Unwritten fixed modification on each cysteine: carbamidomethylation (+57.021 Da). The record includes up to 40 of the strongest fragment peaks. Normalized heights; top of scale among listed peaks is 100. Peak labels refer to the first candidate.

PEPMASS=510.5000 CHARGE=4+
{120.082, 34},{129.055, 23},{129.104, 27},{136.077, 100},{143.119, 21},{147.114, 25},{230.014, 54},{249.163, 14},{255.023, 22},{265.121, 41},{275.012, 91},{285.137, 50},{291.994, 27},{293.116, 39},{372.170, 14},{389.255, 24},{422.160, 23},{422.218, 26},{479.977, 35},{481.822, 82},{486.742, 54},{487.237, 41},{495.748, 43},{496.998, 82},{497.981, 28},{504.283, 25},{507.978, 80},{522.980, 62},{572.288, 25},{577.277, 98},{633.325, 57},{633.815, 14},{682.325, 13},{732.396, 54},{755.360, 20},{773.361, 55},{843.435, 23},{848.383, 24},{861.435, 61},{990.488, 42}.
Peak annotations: 147.114: y1 | 389.255: y3 | 504.283: y4 | 633.325: y5 | 732.396: y6 | 861.435: y7 | 990.488: y8 | 495.748: y8^2 | 577.277: y9^2 | 633.815: y10^2 | 285.137: b2 | 372.170: b3 | 572.288: b5 | 773.361: b7 | 129.104: y1-H2O | 843.435: y7-H2O | 422.218: y7-H2O^2 | 486.742: y8-H2O^2 | 487.237: y8-NH3^2 | 682.325: y11-NH3^2 | 755.360: b7-H2O | 265.121: int. YE-CO | 293.116: int. YE | 422.160: int. YEE | 120.082: Imm-F | 136.077: Imm-Y
Hits:
1. FHSLSSNLYEEVEN[+0.9840]NKK	high
Modified residues: deamidation on N14
Theoretical neutral mass: 2037.9643 Da
Error: +3.2 ppm
Intensity explained: 61%
Bonds covered: 12 of 16
Neutral mass: 2037.971 Da
Order not fixed by the main ion series: F1-H2, L4-S5, S6-N7, N15-K16

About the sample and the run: The sample comes from Homo sapiens. The enzyme used for digestion was trypsin. Fragmentation method: HCD.